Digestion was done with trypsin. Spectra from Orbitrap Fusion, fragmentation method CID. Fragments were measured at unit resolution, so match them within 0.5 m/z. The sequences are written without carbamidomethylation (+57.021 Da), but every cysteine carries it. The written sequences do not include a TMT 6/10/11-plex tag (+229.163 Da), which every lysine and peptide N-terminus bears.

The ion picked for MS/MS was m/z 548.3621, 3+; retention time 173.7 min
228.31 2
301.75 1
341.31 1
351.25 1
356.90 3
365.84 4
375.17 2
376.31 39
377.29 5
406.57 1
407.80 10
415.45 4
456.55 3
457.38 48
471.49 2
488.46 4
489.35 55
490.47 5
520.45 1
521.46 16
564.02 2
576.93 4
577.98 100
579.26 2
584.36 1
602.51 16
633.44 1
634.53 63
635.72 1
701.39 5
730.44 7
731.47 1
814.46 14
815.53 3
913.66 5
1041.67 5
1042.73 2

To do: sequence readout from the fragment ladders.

The 3+ precursor ion, m/z 548.3621, has neutral mass 1642.064 Da.

y ladder from the C-terminus, baseline water + proton = 19.018:
y1 376.31: +357.29 = K(+229.16)
y2 489.35: +113.04 = L/I
y3 602.51: +113.16 = L/I
y4 730.44: +127.93 = Q
From the last y ion to the intact peptide (MH+): 912.63 = a gap, not read here

We read the b series from the N-terminus, starting from a proton (1.007):
b? 701.39: +700.38 = a gap consistent with K(+229.16) + N, after taking off the terminal +229.16
b? 814.46: +113.07 = L/I
b? 913.66: +99.20 = V
b? 1041.67: +128.01 = Q
MH+ - H2O - last b ion: 583.39 = a gap, not read here

That gives [700.38]LVQLLK; these steps do not settle the rest. L is written for L/I.

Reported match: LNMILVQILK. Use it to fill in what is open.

The gap of 700.38 is [TMT6plex]-LNMI, calculated 700.414.
Calculated mass 1642.062 Da; observed 1642.064 Da.

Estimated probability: 99%
Peak labels:
376.31: y1
489.35: y2
602.51: y3
730.44: y4
365.84: y4^2
415.45: y5^2
701.39: b4
814.46: b5
407.80: b5^2
913.66: b6
1041.67: b7
521.46: b7^2
577.98: b8^2
634.53: b9^2
471.49: y2-H2O
457.38: b2 or b6^2
377.29: y1 13C
490.47: y2 13C
731.47: y4 13C
815.53: b5 13C
1042.73: b7 13C